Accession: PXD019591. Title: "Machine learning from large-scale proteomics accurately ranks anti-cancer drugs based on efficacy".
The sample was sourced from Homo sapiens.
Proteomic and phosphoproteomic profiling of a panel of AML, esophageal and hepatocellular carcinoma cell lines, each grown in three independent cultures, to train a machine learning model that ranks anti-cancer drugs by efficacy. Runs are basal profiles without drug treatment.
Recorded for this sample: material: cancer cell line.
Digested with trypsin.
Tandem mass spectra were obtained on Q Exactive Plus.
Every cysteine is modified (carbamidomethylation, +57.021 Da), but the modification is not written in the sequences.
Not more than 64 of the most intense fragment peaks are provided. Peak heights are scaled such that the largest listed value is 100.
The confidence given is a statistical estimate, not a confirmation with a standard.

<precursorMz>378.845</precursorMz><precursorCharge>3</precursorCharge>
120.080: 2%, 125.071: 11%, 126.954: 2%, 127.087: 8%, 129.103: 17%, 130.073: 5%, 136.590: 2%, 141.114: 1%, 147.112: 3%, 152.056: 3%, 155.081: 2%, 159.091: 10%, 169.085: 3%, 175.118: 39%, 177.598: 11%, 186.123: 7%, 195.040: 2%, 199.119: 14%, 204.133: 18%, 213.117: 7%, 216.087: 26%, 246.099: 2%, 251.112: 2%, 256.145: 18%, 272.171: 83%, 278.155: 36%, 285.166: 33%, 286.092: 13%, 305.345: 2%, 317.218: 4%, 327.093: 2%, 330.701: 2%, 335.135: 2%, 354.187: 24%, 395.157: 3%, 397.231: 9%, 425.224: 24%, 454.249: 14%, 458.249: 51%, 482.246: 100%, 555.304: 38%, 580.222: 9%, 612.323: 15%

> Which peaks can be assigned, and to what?
mz,ion
175.118,y1 +R
272.171,y2 +P
136.590,y2++
458.249,y3 +W
555.304,y4 +P
278.155,y4++
612.323,y5 +G
285.166,b2 +RQ
580.222,b5 +S[Phospho]AG
354.187,b3-H3PO4
177.598,b3-H3PO4++
425.224,b4-H3PO4
213.117,b4-H3PO4++
482.246,b5-H3PO4
127.087,GP-CO internal
155.081,GP internal
159.091,immonium W

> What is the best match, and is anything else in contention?
  RQS[Phospho]AGPWPR (99%)

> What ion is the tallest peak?
The signal at m/z 482.246 corresponds to b5-H3PO4, namely the first 5 residues (RQSAG), charge 1+ after loss of phosphoric acid.